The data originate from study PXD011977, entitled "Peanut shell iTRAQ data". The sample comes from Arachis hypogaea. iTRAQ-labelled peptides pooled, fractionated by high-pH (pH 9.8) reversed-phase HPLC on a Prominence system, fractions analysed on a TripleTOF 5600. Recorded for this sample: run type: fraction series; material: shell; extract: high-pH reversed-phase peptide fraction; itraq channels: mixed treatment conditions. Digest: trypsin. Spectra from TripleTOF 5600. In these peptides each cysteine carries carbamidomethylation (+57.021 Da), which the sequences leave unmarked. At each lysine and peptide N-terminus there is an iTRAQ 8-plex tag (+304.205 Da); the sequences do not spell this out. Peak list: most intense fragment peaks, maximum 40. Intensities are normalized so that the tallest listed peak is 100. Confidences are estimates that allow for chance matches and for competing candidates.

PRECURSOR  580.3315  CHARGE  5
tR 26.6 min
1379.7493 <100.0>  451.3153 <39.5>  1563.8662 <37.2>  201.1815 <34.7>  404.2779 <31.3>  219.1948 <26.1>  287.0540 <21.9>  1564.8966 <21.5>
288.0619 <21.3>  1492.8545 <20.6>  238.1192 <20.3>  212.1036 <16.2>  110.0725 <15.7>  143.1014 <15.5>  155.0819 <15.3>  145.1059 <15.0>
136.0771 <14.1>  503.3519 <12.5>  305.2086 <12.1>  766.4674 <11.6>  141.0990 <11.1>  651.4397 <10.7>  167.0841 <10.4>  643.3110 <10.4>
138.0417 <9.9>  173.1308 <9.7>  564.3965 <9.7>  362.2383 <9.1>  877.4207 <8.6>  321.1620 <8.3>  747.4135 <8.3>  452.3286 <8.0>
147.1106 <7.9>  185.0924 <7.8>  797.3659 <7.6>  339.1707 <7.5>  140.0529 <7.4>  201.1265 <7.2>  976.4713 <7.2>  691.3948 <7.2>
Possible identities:
  VVHEREPLDIAPGTTVIDSLK	0.90
Mods: only the fixed ones
Molecular formula: C115[13C]14H217N33[15N]2O39
Calculated mass: 2896.6483 Da
Precursor mass error: -9.4 ppm
Order taken from the database: H3-D9, P12-I17
Matched peaks: 1379.7493 (b9), 451.3153 (y1), 1563.8662 (b11), 404.2779 (b1), 1492.8545 (b10), 110.0725 (immonium H), 155.0819 (internal PG), 503.3519 (b2), 305.2086 (tag ion), 766.4674 (y4), 651.4397 (y3), 564.3965 (y2)